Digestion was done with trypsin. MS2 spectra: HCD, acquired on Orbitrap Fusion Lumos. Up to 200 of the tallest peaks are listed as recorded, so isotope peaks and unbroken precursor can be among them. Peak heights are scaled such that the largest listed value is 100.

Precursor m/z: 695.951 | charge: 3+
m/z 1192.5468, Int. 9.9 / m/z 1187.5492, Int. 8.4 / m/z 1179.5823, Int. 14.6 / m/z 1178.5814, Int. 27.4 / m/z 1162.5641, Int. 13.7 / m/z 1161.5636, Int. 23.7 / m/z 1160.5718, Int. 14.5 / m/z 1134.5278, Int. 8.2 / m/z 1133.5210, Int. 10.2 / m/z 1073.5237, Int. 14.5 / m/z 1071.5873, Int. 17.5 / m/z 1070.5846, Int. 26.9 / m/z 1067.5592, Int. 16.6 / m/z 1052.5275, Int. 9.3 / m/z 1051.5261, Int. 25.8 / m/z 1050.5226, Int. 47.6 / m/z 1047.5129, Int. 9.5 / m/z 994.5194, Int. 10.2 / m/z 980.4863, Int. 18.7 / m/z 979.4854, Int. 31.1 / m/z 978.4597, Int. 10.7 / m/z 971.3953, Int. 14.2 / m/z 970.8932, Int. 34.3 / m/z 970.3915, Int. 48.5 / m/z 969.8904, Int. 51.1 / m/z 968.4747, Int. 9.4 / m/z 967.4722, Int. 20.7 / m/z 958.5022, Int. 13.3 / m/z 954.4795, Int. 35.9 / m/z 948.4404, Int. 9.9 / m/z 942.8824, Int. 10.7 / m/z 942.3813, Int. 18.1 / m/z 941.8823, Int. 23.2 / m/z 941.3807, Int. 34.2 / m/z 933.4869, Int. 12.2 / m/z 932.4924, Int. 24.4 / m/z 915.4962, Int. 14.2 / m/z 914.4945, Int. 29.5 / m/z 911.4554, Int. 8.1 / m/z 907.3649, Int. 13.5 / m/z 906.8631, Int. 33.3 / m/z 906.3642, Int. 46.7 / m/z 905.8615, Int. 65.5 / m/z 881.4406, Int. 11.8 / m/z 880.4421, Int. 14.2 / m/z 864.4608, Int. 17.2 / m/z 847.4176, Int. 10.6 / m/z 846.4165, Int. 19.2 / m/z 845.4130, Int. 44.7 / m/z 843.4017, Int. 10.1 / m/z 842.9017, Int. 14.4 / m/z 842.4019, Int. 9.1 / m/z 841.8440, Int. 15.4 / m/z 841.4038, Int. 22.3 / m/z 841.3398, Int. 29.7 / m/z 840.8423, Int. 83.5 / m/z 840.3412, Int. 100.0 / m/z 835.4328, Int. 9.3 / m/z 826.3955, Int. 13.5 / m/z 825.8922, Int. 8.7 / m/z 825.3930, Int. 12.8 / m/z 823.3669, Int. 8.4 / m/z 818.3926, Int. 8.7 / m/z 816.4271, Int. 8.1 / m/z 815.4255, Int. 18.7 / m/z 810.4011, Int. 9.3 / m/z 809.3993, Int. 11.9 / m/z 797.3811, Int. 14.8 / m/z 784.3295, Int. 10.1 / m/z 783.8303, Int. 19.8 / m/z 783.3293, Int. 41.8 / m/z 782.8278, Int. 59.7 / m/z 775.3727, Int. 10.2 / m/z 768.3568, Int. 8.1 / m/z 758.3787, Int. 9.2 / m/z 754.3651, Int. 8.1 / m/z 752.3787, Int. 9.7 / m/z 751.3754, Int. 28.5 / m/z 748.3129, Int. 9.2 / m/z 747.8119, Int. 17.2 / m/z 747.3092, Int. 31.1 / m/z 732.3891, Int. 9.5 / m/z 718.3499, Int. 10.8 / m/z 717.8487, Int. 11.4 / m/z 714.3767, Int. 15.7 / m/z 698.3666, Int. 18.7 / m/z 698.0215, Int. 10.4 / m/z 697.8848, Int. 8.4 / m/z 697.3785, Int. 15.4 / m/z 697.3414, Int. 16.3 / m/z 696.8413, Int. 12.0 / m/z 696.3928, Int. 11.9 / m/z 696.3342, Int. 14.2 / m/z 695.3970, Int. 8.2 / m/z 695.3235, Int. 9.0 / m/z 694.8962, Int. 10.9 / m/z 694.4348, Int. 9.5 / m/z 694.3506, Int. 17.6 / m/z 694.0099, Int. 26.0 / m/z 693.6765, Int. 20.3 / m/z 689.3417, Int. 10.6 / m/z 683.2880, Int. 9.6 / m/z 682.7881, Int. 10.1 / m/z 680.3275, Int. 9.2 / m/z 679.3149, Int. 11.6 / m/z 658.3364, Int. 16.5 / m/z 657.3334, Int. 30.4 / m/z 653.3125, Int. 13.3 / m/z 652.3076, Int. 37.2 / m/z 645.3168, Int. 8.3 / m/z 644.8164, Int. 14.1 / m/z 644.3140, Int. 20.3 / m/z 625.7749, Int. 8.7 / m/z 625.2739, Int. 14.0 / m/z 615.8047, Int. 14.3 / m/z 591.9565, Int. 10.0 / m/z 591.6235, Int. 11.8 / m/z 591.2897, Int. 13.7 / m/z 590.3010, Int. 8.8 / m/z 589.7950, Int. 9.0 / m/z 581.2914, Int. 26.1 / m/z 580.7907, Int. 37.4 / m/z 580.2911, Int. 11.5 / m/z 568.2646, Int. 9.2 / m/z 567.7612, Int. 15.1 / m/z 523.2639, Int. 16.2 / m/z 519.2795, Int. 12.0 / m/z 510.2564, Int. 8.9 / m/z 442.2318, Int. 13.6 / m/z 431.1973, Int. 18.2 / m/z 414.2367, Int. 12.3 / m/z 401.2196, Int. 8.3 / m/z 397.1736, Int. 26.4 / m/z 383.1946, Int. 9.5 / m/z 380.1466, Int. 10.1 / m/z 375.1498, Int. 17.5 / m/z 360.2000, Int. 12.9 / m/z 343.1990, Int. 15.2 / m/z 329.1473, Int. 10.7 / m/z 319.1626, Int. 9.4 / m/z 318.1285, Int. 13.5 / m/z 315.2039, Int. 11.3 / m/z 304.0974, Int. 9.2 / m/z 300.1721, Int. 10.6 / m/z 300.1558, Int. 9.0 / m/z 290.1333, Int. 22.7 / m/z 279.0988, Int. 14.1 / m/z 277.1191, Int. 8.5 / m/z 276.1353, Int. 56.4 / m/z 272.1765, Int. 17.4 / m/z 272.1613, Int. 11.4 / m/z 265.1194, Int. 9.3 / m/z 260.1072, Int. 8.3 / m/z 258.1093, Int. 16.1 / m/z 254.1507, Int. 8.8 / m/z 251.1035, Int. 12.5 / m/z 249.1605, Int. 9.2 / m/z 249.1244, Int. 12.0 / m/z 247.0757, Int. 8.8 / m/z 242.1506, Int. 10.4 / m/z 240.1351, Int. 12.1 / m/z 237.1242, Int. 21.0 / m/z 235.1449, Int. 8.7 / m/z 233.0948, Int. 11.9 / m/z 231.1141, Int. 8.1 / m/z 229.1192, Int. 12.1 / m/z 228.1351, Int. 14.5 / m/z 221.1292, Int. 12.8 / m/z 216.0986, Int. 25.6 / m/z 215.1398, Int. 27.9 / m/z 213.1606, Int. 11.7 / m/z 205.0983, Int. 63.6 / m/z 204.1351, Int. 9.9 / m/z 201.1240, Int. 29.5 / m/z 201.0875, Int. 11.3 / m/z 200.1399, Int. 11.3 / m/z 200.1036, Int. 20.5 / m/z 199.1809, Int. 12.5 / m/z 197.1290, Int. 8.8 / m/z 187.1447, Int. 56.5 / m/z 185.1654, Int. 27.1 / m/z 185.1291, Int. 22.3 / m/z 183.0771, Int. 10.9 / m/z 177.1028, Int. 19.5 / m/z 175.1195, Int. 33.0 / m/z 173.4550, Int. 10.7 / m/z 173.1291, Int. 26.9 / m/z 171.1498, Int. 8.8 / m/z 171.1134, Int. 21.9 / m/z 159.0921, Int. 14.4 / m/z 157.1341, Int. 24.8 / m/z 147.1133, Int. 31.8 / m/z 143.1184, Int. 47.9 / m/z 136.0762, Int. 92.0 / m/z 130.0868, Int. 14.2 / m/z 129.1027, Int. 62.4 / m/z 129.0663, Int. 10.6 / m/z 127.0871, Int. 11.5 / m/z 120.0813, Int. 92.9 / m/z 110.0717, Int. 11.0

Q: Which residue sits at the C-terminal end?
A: R (arginine).

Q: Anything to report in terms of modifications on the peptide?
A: Yes, the peptide carries carbamidomethylation on C14.

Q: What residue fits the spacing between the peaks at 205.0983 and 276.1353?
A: The gap is 71.0370, which matches alanine (A), residue mass 71.0371.

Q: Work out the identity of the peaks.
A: 175.12 -> y1, 948.44 -> y7, 567.76 -> y9++, 625.27 -> y10++, 682.79 -> y11++, 747.31 -> y12++, 782.83 -> y13++, 840.34 -> y14++, 905.86 -> y15++, 941.38 -> y16++, 969.89 -> y17++, 205.10 -> b2, 276.14 -> b3, 177.10 -> a2, 260.11 -> internal GAM, 120.08 -> immonium F, 159.09 -> immonium W, 568.26 -> y9++ isotope, 625.77 -> y10++ isotope, 683.29 -> y11++ isotope, 747.81 -> y12++ isotope, 748.31 -> y12++ 2nd isotope, 783.33 -> y13++ isotope, 783.83 -> y13++ 2nd isotope, 784.33 -> y13++ 3rd isotope, 840.84 -> y14++ isotope, 841.34 -> y14++ 2nd isotope, 841.84 -> y14++ 3rd isotope, 906.36 -> y15++ isotope, 906.86 -> y15++ 2nd isotope, 907.36 -> y15++ 3rd isotope, 941.88 -> y16++ isotope, 942.38 -> y16++ 2nd isotope, 942.88 -> y16++ 3rd isotope, 970.39 -> y17++ isotope, 970.89 -> y17++ 2nd isotope, 971.40 -> y17++ 3rd isotope

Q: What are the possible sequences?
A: FGAMDAEDDEGWAC[Carbamidomethyl]EARR
Reliability: 0.99
Could also be: n/a

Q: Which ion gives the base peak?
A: That peak, m/z 840.3412, is y14++: the last 14 residues (DAEDDEGWACEARR), charge 2+.

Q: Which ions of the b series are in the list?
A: b2 and b3.